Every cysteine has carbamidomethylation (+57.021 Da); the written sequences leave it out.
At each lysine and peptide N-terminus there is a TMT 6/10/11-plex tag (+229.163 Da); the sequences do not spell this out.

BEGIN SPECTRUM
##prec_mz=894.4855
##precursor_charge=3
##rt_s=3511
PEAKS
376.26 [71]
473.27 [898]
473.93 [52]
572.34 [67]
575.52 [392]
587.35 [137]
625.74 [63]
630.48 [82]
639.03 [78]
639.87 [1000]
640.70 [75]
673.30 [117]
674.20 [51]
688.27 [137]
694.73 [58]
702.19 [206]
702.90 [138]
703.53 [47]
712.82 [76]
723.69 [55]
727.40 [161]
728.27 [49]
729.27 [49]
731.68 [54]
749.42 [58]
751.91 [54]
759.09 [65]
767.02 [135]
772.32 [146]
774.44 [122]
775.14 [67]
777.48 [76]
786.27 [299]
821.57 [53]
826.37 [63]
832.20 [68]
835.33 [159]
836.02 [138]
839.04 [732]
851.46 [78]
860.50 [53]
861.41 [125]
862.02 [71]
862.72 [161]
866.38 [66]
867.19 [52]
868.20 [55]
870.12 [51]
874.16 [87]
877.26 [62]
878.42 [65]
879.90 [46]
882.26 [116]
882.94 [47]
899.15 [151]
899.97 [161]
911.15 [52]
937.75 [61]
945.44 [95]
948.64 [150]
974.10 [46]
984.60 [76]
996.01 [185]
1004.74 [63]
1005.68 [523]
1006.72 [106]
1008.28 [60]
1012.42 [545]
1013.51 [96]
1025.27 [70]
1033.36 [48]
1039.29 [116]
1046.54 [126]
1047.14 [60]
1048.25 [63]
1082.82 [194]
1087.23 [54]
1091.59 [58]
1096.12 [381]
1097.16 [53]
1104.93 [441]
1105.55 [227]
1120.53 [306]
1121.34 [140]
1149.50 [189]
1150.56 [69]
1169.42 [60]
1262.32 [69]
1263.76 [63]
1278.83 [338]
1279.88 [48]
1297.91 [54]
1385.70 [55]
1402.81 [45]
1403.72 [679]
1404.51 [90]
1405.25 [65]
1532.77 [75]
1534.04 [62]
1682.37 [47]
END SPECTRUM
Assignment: DIEAQLIHEPSVN[+0.9840]GSSTTVPK
Confidence in the match: 0.99
Modifications: deamidation on N13
Calculated monoisotopic mass: 2680.4325 Da
Mass error: +0.8 ppm
Matched intensity: 66%
Protein match: Protein NEDD1 (Nedd1, P33215)
Location: 534-554
Peaks accounted for: 376.26 = y1+, 473.27 = y2+, 572.34 = y3+, 673.30 = y4+, 774.44 = y5+, 861.41 = y6+, 1005.68 = y8+, 1120.53 = y9+, 1403.72 = y12+, 702.19 = y12++, 1532.77 = y13+, 767.02 = y13++, 835.33 = y14++, 1048.25 = y18++, 587.35 = b3+, 786.27 = b5+, 1149.50 = b8+, 575.52 = b8++, 1278.83 = b9+, 639.87 = b9++, 688.27 = b10++, 839.04 = b13++, 911.15 = b15++, 1104.93 = b19++, 1039.29 = y18-H2O++, 772.32 = b12-H2O++, 945.44 = b16-H2O++, 996.01 = b17-H2O++, 1046.54 = b18-H2O++, 1096.12 = b19-H2O++, 948.64 = y7+ or y16++, 1012.42 = y17++ or b7+, 674.20 = y4+ isotope, 1006.72 = y8+ isotope, 1121.34 = y9+ isotope, 1150.56 = b8+ isotope, 1279.88 = b9+ isotope

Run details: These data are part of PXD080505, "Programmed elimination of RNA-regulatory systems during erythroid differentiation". Species in the dataset: Homo sapiens and Mus musculus. Experimental condition: material: sorted blood reticulocytes; method: TMT multiplexed, SPS-MS3 with FAIMS; fraction: BPRP fraction 09. The digest was prepared with trypsin. The fragmentation method was CID. Fragment m/z values are accurate only to about 0.5.